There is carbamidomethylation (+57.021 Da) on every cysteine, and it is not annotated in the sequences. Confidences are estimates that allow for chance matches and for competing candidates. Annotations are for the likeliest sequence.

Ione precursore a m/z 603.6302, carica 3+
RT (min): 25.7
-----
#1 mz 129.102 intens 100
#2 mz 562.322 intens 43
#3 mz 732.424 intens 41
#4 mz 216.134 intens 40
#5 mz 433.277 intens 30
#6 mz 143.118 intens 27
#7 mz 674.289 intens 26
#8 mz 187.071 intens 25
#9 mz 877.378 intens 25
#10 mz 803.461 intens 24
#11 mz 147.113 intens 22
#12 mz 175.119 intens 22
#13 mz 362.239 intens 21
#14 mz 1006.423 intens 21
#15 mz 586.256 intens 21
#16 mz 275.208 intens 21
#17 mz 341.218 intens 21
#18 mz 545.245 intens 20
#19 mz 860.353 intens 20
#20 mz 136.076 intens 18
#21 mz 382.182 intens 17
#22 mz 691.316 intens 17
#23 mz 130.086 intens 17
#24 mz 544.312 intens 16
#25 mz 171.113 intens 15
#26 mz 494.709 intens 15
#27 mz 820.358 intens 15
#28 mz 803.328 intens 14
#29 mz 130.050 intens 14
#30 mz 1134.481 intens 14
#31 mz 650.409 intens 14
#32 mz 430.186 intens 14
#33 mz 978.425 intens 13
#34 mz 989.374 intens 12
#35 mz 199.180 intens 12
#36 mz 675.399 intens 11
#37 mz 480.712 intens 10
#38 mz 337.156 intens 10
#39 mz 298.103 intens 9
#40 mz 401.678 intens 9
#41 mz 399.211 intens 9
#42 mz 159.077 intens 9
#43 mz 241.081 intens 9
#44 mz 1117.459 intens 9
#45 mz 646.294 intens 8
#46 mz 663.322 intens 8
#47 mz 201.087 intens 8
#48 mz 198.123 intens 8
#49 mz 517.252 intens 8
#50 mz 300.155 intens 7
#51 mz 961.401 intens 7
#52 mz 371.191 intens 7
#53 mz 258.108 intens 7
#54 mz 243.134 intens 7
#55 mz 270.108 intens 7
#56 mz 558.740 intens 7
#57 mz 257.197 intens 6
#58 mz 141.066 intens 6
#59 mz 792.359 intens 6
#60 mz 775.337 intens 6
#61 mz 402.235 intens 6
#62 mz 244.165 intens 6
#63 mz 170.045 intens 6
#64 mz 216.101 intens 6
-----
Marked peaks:
129.102 y1-H2O
130.086 y1-NH3
136.076 Y immonium
141.066 int(AS-H2O)
143.118 int(GI-CO)
147.113 y1
159.077 int(AS)
171.113 int(GI)
187.071 int(EG)
198.123 int(SK-H2O)
201.087 int(EA)
216.134 int(SK)
243.134 int(IE)
257.197 y2-H2O
258.108 int(GEA)
275.208 y2
300.155 int(GIE)
337.156 b5-H2O++
362.239 y3
371.191 int(EAGI)
382.182 b3-NH3
399.211 b3
401.678 b6-H2O++
402.235 y8++
430.186 b7-H2O++
433.277 y4
494.709 b8-H2O++
544.312 y5-H2O
545.245 b4-NH3
558.740 b10-H2O++
562.322 y5
663.322 a5
674.289 b5-NH3
675.399 y6
691.316 b5
732.424 y7
792.359 a6
803.328 b6-NH3
803.461 y8
820.358 b6
860.353 b7-NH3
877.378 b7
978.425 a8
1006.423 b8
1117.459 b10-NH3
1134.481 b10
Possible peptides:
- QNRYEEGEAGIEASKK - almost certain
Modified residues: none
Formula: C75H121N23O29
Calculated mass: 1807.8701 Da
Backbone bonds with an ion: 12 of 15
Organism: Treponema denticola
Order taken from the database: Q1-R3, Y4-E5

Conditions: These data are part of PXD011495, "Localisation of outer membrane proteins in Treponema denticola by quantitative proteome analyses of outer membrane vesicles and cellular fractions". Species sampled: Treponema denticola ATCC 35405. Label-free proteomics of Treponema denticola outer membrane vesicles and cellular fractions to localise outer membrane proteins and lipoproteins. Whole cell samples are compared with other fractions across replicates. Experimental condition: strain: ATCC 35405. Proteins were proteolysed with trypsin. Note that the instrument was Q Exactive.